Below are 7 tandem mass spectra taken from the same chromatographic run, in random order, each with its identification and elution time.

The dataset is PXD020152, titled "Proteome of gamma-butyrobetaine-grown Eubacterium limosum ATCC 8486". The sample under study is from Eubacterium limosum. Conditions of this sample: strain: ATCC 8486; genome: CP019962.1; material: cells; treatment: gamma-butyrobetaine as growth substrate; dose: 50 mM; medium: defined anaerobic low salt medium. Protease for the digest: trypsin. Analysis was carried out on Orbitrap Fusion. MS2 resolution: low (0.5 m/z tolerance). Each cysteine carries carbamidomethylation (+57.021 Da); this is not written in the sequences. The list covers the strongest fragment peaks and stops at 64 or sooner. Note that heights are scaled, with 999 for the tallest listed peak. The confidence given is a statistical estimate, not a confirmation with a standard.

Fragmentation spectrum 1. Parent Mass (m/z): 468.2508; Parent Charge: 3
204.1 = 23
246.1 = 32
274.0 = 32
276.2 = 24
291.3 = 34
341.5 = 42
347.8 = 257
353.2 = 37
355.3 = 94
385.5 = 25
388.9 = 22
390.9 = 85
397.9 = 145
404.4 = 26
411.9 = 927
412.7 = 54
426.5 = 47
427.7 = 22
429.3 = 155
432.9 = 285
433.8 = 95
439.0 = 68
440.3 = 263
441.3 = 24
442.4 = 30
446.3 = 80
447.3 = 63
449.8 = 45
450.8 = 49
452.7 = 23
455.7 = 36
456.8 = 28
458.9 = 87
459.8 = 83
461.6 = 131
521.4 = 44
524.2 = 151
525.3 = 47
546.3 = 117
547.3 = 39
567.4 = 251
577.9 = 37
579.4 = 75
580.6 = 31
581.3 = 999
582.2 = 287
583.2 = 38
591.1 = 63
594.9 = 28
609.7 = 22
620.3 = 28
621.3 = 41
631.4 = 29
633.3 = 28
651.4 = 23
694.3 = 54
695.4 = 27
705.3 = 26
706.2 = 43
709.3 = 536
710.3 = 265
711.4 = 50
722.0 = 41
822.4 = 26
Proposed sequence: RFLEYIGYDVK
ID confidence: secure, 99%
Peak assignments: 246.1: y2+; 276.2: a2+; 347.8: y6++; 355.3: b5++; 411.9: b6++; 429.3: y7++; 440.3: b7++; 524.2: y4+; 525.3: y4+ M+1; 546.3: b4+; 547.3: b4+ M+1; 581.3: y5+; 582.2: y5+ M+1; 694.3: y6+; 695.4: y6+ M+1; 709.3: b5+; 710.3: b5+ M+1; 822.4: b6+
Elution time: 29.8 minutes

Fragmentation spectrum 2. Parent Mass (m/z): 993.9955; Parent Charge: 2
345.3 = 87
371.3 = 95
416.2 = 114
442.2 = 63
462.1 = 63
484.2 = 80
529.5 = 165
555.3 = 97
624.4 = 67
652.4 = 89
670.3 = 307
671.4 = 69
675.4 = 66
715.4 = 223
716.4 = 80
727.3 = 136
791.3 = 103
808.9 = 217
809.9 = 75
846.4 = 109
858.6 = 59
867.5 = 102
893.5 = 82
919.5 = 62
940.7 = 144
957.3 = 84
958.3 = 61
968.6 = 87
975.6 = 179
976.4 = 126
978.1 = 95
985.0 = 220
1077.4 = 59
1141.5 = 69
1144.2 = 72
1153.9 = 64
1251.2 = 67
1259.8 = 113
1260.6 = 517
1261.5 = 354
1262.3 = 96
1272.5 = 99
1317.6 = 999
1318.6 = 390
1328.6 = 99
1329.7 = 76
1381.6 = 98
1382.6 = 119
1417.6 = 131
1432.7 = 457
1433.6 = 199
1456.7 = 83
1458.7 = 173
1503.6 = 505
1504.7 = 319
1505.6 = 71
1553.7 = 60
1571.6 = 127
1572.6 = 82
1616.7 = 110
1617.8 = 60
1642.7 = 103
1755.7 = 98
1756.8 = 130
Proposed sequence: AGEIIADGPSTEMGELALGR
ID confidence: secure, 99%
Peak assignments: 345.3: y3+; 371.3: b4+; 416.2: y4+; 484.2: b5+; 529.5: y5+; 555.3: b6+; 652.4: b7-H2O+; 670.3: b7+; 671.4: b7+ M+1; 715.4: y7+; 716.4: y7+ M+1; 727.3: b8+; 808.9: y16++; 846.4: y8+; 975.6: y9+; 976.4: y9+ M+1; 985.0: p-H2O++; 1141.5: b12+; 1260.6: y12+; 1261.5: y12+ M+1; 1272.5: b13+; 1317.6: y13+; 1318.6: y13+ M+1; 1432.7: y14+; 1433.6: y14+ M+1; 1458.7: b15+; 1503.6: y15+; 1504.7: y15+ M+1; 1553.7: b16-H2O+; 1571.6: b16+; 1572.6: b16+ M+1; 1616.7: y16+; 1617.8: y16+ M+1; 1642.7: b17+; 1755.7: b18+; 1756.8: b18+ M+1
Elution time: 33.2 minutes

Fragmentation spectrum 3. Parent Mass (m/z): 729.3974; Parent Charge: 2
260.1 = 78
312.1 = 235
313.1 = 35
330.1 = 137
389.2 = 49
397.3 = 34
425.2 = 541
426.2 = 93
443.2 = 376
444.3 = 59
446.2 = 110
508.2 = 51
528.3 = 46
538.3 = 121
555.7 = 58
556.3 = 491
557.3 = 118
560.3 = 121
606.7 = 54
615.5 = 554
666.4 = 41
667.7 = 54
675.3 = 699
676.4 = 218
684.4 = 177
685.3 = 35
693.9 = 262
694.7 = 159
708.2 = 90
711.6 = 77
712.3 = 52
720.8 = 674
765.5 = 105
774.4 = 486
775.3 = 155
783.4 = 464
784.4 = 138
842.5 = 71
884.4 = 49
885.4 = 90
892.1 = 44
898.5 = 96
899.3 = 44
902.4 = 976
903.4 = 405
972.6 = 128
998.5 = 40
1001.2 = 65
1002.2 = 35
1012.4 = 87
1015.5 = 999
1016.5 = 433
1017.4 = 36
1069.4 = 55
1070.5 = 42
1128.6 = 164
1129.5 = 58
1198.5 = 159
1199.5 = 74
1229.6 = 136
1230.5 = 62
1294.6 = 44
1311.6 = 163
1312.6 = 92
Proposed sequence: DITIIQVDNGELK
ID confidence: secure, 99%
Peak assignments: 260.1: y2+; 312.1: b3-H2O+; 330.1: b3+; 389.2: y3+; 425.2: b4-H2O+; 426.2: b4-H2O+ M+1; 443.2: b4+; 444.3: b4+ M+1; 446.2: y4+; 508.2: y9++; 528.3: a5+; 538.3: b5-H2O+; 556.3: b5+; 557.3: b5+ M+1; 560.3: y5+; 615.5: y11++; 666.4: b6-H2O+; 675.3: y6+; 676.4: y6+ M+1; 684.4: b6+; 685.3: b6+ M+1; 720.8: p-H2O++; 765.5: b7-H2O+; 774.4: y7+; 775.3: y7+ M+1; 783.4: b7+; 784.4: b7+ M+1; 884.4: y8-H2O+; 885.4: y8-NH3+; 898.5: b8+; 899.3: b8+ M+1; 902.4: y8+; 903.4: y8+ M+1; 998.5: y9-NH3+; 1012.4: b9+; 1015.5: y9+; 1016.5: y9+ M+1; 1069.4: b10+; 1070.5: b10+ M+1; 1128.6: y10+; 1129.5: y10+ M+1; 1198.5: b11+; 1199.5: b11+ M+1; 1229.6: y11+; 1230.5: y11+ M+1; 1294.6: b12-NH3+; 1311.6: b12+; 1312.6: b12+ M+1
Elution time: 31.6 minutes

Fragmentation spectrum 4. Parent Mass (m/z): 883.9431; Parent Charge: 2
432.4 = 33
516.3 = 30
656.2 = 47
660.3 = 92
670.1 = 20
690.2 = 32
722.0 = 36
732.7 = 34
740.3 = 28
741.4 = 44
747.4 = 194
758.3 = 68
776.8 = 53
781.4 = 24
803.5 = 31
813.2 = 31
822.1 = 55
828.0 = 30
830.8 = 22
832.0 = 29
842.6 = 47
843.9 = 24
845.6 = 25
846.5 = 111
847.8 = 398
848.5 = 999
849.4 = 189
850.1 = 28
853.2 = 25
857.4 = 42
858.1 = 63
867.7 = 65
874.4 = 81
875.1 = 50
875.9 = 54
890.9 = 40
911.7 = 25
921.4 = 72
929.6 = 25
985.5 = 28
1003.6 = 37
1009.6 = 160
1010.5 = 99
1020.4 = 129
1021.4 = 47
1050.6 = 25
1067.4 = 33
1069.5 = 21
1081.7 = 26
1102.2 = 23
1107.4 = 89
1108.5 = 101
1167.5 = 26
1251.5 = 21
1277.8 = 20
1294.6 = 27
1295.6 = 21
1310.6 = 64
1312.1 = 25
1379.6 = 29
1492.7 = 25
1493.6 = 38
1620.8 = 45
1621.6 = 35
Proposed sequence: SQQEWVYVSGSQIQK
ID confidence: secure, 99%
Peak assignments: 516.3: y4+; 660.3: y6+; 740.3: b6-H2O+; 741.4: b6-NH3+; 747.4: y7+; 758.3: b6+; 846.5: y8+; 875.1: p-H2O++; 921.4: b7+; 1009.6: y9+; 1010.5: y9+ M+1; 1020.4: b8+; 1021.4: b8+ M+1; 1107.4: b9+; 1108.5: y10+; 1251.5: b11+; 1294.6: y11+; 1295.6: y11+ M+1; 1379.6: b12+; 1492.7: b13+; 1620.8: b14+; 1621.6: b14+ M+1
Elution time: 28.4 minutes

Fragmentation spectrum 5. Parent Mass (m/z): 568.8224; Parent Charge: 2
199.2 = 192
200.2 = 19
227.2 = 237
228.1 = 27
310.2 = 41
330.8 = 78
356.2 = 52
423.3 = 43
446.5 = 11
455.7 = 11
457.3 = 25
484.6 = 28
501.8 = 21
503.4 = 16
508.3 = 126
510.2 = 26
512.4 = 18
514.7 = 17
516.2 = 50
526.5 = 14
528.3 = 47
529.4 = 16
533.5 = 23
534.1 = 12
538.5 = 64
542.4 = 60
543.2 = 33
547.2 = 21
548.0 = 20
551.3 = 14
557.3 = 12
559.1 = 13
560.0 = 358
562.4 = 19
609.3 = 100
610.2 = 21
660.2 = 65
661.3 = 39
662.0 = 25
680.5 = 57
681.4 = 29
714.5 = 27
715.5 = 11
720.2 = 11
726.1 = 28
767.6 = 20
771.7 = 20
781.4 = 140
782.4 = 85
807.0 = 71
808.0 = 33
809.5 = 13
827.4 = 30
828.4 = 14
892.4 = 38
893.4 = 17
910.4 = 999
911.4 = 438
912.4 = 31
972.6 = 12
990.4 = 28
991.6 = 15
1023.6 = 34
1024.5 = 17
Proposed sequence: IIETAWIYK
ID confidence: secure, 99%
Peak assignments: 199.2: a2+; 227.2: b2+; 310.2: y2+; 356.2: b3+; 423.3: y3+; 457.3: b4+; 510.2: b5-H2O+; 528.3: b5+; 529.4: b5+ M+1; 560.0: p-H2O++; 609.3: y4+; 610.2: y4+ M+1; 680.5: y5+; 681.4: y5+ M+1; 714.5: b6+; 715.5: b6+ M+1; 781.4: y6+; 782.4: y6+ M+1; 827.4: b7+; 828.4: b7+ M+1; 892.4: y7-H2O+; 910.4: y7+; 911.4: y7+ M+1; 990.4: b8+; 991.6: b8+ M+1; 1023.6: y8+; 1024.5: y8+ M+1
Elution time: 30.8 minutes

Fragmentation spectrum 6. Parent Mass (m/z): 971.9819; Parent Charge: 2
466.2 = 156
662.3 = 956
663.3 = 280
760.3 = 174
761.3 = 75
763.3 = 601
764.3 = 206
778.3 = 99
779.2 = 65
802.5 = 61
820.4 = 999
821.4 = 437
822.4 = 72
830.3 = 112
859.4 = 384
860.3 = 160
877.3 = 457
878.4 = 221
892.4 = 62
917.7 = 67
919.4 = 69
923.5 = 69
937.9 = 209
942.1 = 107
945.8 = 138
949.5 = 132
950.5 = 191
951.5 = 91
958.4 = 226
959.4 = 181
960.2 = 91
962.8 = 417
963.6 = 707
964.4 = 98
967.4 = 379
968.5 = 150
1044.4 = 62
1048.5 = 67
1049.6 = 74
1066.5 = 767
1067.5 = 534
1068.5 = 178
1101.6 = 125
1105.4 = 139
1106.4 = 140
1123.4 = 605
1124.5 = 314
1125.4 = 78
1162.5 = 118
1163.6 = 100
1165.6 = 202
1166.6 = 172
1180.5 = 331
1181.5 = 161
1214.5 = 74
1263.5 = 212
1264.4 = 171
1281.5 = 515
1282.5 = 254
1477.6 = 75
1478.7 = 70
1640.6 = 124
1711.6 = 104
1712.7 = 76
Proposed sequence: SFEADDLVVFGTPVYAGR
ID confidence: secure, 99%
Peak assignments: 466.2: y4+; 662.3: y6+; 663.3: y6+ M+1; 760.3: b7-H2O+; 761.3: b7-H2O+ M+1; 763.3: y7+; 764.3: y7+ M+1; 778.3: b7+; 802.5: y8-H2O+; 820.4: y8+; 821.4: y8+ M+1; 859.4: b8-H2O+; 860.3: b8-H2O+ M+1; 877.3: b8+; 878.4: b8+ M+1; 919.4: y17-H2O++; 949.5: y9-H2O+; 950.5: y9-NH3+; 951.5: y9-NH3+ M+1; 958.4: b9-H2O+; 962.8: p-H2O++; 967.4: y9+; 968.5: y9+ M+1; 1048.5: y10-H2O+; 1049.6: y10-NH3+; 1066.5: y10+; 1067.5: y10+ M+1; 1105.4: b10-H2O+; 1123.4: b10+; 1124.5: b10+ M+1; 1162.5: b11-H2O+; 1163.6: b11-H2O+ M+1; 1165.6: y11+; 1166.6: y11+ M+1; 1180.5: b11+; 1181.5: b11+ M+1; 1263.5: b12-H2O+; 1264.4: b12-H2O+ M+1; 1281.5: b12+; 1282.5: b12+ M+1; 1477.6: b14+; 1478.7: b14+ M+1; 1711.6: b16+; 1712.7: b16+ M+1
Elution time: 36.5 minutes

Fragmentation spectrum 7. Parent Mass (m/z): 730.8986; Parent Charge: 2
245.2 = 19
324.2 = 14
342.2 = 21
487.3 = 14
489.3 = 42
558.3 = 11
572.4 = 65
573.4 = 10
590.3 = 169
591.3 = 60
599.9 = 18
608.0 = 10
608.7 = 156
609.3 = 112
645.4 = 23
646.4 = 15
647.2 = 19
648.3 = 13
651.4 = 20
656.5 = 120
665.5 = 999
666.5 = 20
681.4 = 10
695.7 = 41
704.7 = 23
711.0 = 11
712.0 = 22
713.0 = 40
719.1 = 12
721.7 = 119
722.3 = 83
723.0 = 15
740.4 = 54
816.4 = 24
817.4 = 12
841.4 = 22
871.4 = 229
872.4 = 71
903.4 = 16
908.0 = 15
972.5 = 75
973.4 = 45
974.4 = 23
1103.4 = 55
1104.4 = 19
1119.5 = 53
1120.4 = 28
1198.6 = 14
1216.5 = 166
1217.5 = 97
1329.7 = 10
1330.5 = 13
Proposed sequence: EVIFTPESAELLL
ID confidence: secure, 99%
Peak assignments: 245.2: y2+; 342.2: b3+; 489.3: b4+; 558.3: y5+; 572.4: b5-H2O+; 573.4: b5-H2O+ M+1; 590.3: b5+; 591.3: b5+ M+1; 645.4: y6+; 721.7: p-H2O++; 816.4: b7+; 817.4: b7+ M+1; 871.4: y8+; 872.4: y8+ M+1; 903.4: b8+; 972.5: y9+; 973.4: y9+ M+1; 974.4: b9+; 1103.4: b10+; 1104.4: b10+ M+1; 1119.5: y10+; 1120.4: y10+ M+1; 1216.5: b11+; 1217.5: b11+ M+1; 1329.7: b12+
Elution time: 41.7 minutes